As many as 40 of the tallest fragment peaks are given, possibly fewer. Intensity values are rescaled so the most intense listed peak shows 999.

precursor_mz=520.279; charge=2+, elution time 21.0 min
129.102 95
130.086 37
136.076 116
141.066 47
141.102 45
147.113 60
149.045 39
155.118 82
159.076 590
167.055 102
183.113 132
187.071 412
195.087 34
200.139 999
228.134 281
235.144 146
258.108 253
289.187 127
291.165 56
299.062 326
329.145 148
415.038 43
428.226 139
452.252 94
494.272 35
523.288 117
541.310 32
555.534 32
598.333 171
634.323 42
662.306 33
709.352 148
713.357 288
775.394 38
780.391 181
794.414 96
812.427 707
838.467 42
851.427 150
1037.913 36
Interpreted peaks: 129.10 (y1-H2O), 130.09 (y1-NH3), 147.11 (y1), 195.09 (int HG), 200.14 (a2), 228.13 (b2), 291.17 (y3), 428.23 (y4), 541.31 (y5), 598.33 (y6), 713.36 (y7), 794.41 (y8-H2O), 812.43 (y8)
Candidate: NIVDGLHGSK
Est. probability: 99%
Modified residues: none; Intensity explained: 46%; Cleavages seen: 7 of 9; Neutral mass: 1038.543 Da

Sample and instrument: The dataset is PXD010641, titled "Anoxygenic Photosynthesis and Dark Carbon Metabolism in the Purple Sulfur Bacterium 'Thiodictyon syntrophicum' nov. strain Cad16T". The sample was prepared from Candidatus Thiodictyon syntrophicum str. Cad16. Sample conditions: strain: Cad16T; genome: GCA_002813775.1; material: cells from in situ dialysis bag culture; medium: autotrophic Pfennig's medium II; setting: Lake Cadagno chemocline, in situ. Protease: trypsin. Spectra from Q Exactive, fragmentation method HCD.